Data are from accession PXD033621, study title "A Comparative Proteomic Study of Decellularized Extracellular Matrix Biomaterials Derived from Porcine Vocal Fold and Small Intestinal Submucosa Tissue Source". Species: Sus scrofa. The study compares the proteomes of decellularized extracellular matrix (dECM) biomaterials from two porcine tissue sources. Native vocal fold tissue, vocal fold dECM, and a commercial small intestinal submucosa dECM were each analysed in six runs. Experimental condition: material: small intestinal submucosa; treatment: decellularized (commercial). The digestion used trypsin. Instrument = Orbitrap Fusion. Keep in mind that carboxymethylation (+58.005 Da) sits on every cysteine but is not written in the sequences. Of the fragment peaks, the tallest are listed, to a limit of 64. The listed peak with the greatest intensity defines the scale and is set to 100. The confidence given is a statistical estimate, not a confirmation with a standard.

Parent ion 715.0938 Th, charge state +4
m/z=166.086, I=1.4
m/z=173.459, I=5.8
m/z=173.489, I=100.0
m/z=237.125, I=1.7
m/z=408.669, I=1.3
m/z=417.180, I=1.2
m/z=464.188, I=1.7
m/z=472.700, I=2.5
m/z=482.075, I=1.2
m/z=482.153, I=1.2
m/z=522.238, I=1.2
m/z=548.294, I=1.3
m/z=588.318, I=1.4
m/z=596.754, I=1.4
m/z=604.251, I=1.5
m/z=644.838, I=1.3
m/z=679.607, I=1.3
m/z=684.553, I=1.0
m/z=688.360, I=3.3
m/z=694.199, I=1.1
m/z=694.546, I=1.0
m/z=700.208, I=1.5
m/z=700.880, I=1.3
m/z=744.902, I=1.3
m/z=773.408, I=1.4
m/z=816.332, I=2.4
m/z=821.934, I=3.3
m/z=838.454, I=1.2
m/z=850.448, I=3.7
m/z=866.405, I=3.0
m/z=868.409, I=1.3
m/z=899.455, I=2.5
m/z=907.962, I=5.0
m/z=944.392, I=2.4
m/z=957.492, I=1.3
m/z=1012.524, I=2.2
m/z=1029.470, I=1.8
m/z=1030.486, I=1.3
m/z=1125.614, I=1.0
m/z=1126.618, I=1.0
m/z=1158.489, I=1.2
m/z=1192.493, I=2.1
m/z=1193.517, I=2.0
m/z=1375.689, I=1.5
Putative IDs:
  NW(+31.99)RDPDQVDGPGLSYLSSHIANVER (prob. 0.85)
PTMs: dioxidation on W2 | Theoretical neutral mass: 2856.3427 Da | Mass error: +1.2 ppm | Intensity explained: 26% | Cleavages seen: 14 of 24 | Observed mass: 2856.346 Da | Residues the ladder does not order: N1-D4, P5-D6, H19-I20, A21-R25
Explained peaks: 588.32: y5 | 838.45: y7 +HI | 1012.52: y9 +SS | 1125.61: y10 +L | 644.84: y11++ +Y | 1375.69: y12 +S | 688.36: y12++ | 744.90: y13++ +L | 773.41: y14++ +G | 821.93: y15++ +P | 548.29: y15+++ | 850.45: y16++ +G | 907.96: y17++ +D | 957.49: y18++ +V | 604.25: b4 | 816.33: b6 +PD | 408.67: b6++ | 944.39: b7 +Q | 472.70: b7++ | 522.24: b8++ +V | 1158.49: b9 +D | 899.46: y17-NH3++ | 464.19: b7-NH3++ | 1126.62: y10 13C